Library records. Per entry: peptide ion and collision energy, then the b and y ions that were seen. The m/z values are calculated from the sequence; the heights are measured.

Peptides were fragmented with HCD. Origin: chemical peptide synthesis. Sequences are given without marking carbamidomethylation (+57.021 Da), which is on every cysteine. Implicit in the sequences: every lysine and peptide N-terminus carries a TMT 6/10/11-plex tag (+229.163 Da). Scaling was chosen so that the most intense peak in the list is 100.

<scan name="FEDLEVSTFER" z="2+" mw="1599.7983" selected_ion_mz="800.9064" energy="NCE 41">
<moz>175.119 304.162 377.239 451.230 506.281 552.278 621.308 639.310 734.392 738.378 863.435 867.421 962.503 980.505 1049.535 1095.532 1224.574</moz>
<y>83.98 9.00 24.00 8.00 18.01 12.00 100.00 10.00 42.99 24.00 87.01 8.00 21.00 39.99 7.00 8.00 9.00</y>
<label>"y1" "y2" "b1" "y3" "b2" "y4" "b3" "y5" "b4" "y6" "b5" "y7" "b6" "y8" "b7" "y9" "y10"</label>
</scan>

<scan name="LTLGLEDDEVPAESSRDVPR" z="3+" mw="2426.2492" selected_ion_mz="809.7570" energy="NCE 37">
<moz>175.119 272.172 321.688 343.254 365.204 371.240 408.720 444.302 473.241 486.267 557.286 557.386 606.820 614.407 671.341 727.492 728.855 786.368 816.432 850.890 856.534 907.432 935.943 945.475 971.561 992.485 1016.512 1029.016 1043.008 1078.550 1086.588 1113.565 1127.076 1212.633 1215.631 1314.699 1341.676</moz>
<y>36.01 28.00 2.00 39.99 3.00 100.00 26.00 37.01 2.00 11.00 50.98 26.00 45.00 40.99 56.01 37.99 47.00 13.00 7.00 3.00 17.00 3.00 13.00 2.00 18.01 8.00 2.00 37.01 16.00 5.00 32.01 21.00 5.00 1.00 30.00 10.00 2.00</y>
<label>"y1" "y2" "y5(2+)" "b1" "y6(2+)" "y3" "y7(2+)" "b2" "y8(2+)" "y4" "y10(2+)" "b3" "y11(2+)" "b4" "y12(2+)" "b5" "y13(2+)" "y14(2+)" "y7" "y15(2+)" "b6" "y16(2+)" "y17(2+)" "y8" "b7" "y18(2+)" "y9" "b17(2+)" "y19(2+)" "b18(2+)" "b8" "y10" "b19(2+)" "y11" "b9" "b10" "y12"</label>
</scan>

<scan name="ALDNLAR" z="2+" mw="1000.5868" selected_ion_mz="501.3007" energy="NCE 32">
<moz>175.119 246.156 301.207 359.240 414.291 473.283 529.318 588.310 643.361 701.394 756.445 827.482</moz>
<y>93.02 6.00 18.99 4.00 13.00 100.00 97.02 8.00 89.99 20.00 50.98 45.00</y>
<label>"y1" "y2" "b1" "y3" "b2" "y4" "b3" "y5" "b4" "y6" "b5" "b6"</label>
</scan>

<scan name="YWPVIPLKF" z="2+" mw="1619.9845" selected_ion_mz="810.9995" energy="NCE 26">
<moz>393.234 521.847 523.344 579.313 614.886 728.460 733.481 775.434 846.565 888.518 945.633 1042.686 1098.655 1228.766</moz>
<y>50.00 1.00 4.00 100.00 14.00 47.00 64.01 13.00 11.00 48.00 4.00 91.99 2.00 28.00</y>
<label>"b1" "y7(2+)" "y2" "b2" "y8(2+)" "b8(2+)" "y4" "b4" "y5" "b5" "y6" "y7" "b7" "y8"</label>
</scan>

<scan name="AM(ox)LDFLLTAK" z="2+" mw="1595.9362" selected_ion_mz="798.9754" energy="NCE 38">
<moz>301.207 376.276 447.313 448.243 548.361 561.327 661.445 676.354 774.529 823.422 921.597 936.506 1036.624 1049.590 1149.708 1221.675 1296.744</moz>
<y>89.21 98.63 82.42 28.37 100.00 9.46 71.63 36.47 37.84 18.92 63.53 16.21 20.28 9.46 13.51 2.70 1.35</y>
<label>"b1" "y1" "y2" "b2" "y3" "b3" "y4" "b4" "y5" "b5" "y6" "b6" "y7" "b7" "y8" "b9" "y9"</label>
</scan>

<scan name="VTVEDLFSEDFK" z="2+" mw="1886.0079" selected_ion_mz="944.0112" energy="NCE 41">
<moz>329.239 376.276 430.286 523.344 529.355 638.371 658.397 767.414 773.424 854.446 886.508 1001.514 1033.577 1114.598 1120.609 1229.625 1249.651 1358.668 1364.678 1457.736 1558.784</moz>
<y>74.02 43.99 68.02 87.99 24.00 18.01 23.00 8.00 100.00 16.00 21.00 11.00 8.00 9.00 3.00 3.00 1.00 3.00 5.00 2.00 2.00</y>
<label>"b1" "y1" "b2" "y2" "b3" "y3" "b4" "y4" "b5" "y5" "b6" "y6" "b7" "y7" "b8" "y8" "b9" "y9" "b10" "y10" "y11"</label>
</scan>

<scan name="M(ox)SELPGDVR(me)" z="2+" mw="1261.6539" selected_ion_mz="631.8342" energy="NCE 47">
<moz>189.135 288.203 377.206 557.304 593.280 670.388 706.364 799.431 886.463</moz>
<y>29.00 100.00 1.00 4.00 3.00 3.00 1.00 4.00 3.00</y>
<label>"y1" "y2" "b1" "y5" "b3" "y6" "b4" "y7" "y8"</label>
</scan>

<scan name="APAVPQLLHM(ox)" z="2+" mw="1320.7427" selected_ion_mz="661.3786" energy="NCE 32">
<moz>166.053 301.207 303.112 416.196 469.297 529.280 568.366 578.856 665.418 754.392 793.477 906.561 1019.645 1021.550 1156.704</moz>
<y>6.00 22.00 45.00 9.00 12.00 3.00 100.00 21.00 1.00 13.00 37.99 49.00 79.98 10.00 1.00</y>
<label>"y1" "b1" "y2" "y3" "b3" "y4" "b4" "b9(2+)" "b5" "y6" "b6" "b7" "b8" "y9" "b9"</label>
</scan>

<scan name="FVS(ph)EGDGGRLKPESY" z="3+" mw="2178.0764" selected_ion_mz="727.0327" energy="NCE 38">
<moz>182.081 269.113 377.239 476.307 495.209 589.840 618.351 675.864 704.375 768.896 852.466 944.396 955.992 965.551</moz>
<y>2.00 2.00 13.00 7.00 9.00 2.00 100.00 2.00 13.00 6.00 4.00 2.00 1.00 3.00</y>
<label>"y1" "y2" "b1" "b2" "y4" "y8(2+)" "y9(2+)" "y10(2+)" "y11(2+)" "y12(2+)" "y5" "b6" "b13(2+)" "y6"</label>
</scan>

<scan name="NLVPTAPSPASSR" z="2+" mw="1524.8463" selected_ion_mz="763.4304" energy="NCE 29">
<moz>175.119 344.213 457.297 517.273 556.366 701.358 772.395 825.503 873.442 970.495 1009.588 1069.564 1182.648 1351.742</moz>
<y>3.00 17.00 38.99 2.00 68.99 8.00 3.00 8.00 3.00 100.00 4.00 16.00 9.00 2.00</y>
<label>"y1" "b1" "b2" "y5" "b3" "y7" "y8" "b6" "y9" "y10" "b8" "y11" "y12" "b12"</label>
</scan>

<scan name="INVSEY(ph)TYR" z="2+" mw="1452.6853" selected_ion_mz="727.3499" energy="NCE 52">
<moz>175.119 338.182 343.254 439.230 457.297 556.366 643.398 682.260 772.440 898.334</moz>
<y>100.00 25.00 56.98 6.00 89.99 24.00 21.00 5.00 12.00 2.00</y>
<label>"y1" "y2" "b1" "y3" "b2" "b3" "b4" "y4" "b5" "y6"</label>
</scan>

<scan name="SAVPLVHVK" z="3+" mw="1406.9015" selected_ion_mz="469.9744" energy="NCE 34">
<moz>306.705 317.202 356.239 376.276 388.239 461.308 467.290 475.344 487.308 516.824 584.361 612.403 697.445 711.471 796.513 824.556 921.608</moz>
<y>68.99 1.00 9.00 73.00 15.00 7.00 16.00 81.98 100.00 3.00 6.00 50.00 60.99 11.00 41.99 2.00 2.00</y>
<label>"y3(2+)" "b1" "y4(2+)" "y1" "b2" "y6(2+)" "b7(2+)" "y2" "b3" "b8(2+)" "b4" "y3" "b5" "y4" "b6" "y5" "y6"</label>
</scan>